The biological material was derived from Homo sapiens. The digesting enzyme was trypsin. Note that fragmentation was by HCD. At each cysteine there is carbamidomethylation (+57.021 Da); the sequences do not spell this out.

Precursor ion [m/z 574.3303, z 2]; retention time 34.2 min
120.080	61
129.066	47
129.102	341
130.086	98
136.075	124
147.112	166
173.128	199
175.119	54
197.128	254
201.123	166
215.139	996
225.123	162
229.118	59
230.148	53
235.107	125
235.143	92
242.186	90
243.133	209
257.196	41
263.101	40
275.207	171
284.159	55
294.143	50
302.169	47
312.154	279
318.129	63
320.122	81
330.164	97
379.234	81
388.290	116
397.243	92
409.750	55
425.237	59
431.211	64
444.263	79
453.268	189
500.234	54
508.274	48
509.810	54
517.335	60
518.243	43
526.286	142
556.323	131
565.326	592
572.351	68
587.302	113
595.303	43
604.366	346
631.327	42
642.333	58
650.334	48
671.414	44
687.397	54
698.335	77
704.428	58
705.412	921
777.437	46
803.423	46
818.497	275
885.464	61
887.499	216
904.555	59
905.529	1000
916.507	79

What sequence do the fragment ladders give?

The precursor's neutral mass is 1146.646 Da, given m/z 574.3303 and charge 2+.

y ladder, read from the C-terminal end, beginning with water plus a proton (19.018):
y1 147.112: +128.094 = K
y2 275.207: +128.095 = K
y3 388.290: +113.083 = L/I
y4 517.335: +129.045 = possibly E
y5 604.366: +87.031 = S
y6 705.412: +101.046 = T
y7 818.497: +113.085 = L/I
y8 905.529: +87.032 = S
The whole peptide (MH+) lies 242.12 above the last y ion, matching possibly E + L/I, or K + N

b series, reading in from the N-terminus, initial value a proton (1.007):
b2 243.133: +242.126 = possibly E + L/I, or K + N
b3 330.164: +87.031 = S
b? 631.327: +301.163 = an unassigned stretch

From these steps alone: [gap 242.126]SLTS[gap 129.045]LKK. L is written for L/I.

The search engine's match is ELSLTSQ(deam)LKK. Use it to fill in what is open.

242.126 Da is EL, whose residues add up to 242.127.
129.045 Da is Q(deam), whose residues add up to 129.043.
Peptide mass: 1146.650 Da (calculated).

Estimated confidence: firm, 99%
Fragment ions: 129.102: y1-H2O; 130.086: y1-NH3; 147.112: y1; 173.128: int LS-CO; 201.123: int LS; 215.139: a2; 225.123: b2-H2O; 242.186: int LK; 243.133: b2; 257.196: y2-H2O; 275.207: y2; 302.169: a3; 312.154: b3-H2O; 318.129: int TSQ(deam); 330.164: b3; 388.290: y3; 409.750: y7 2+; 425.237: b4-H2O; 431.211: int LTSQ(deam); 444.263: y8-H2O 2+; 453.268: y8 2+; 509.810: y9 2+; 517.335: y4; 526.286: b5-H2O; 565.326: parent-H2O 2+; 604.366: y5; 631.327: b6; 687.397: y6-H2O; 705.412: y6; 818.497: y7; 905.529: y8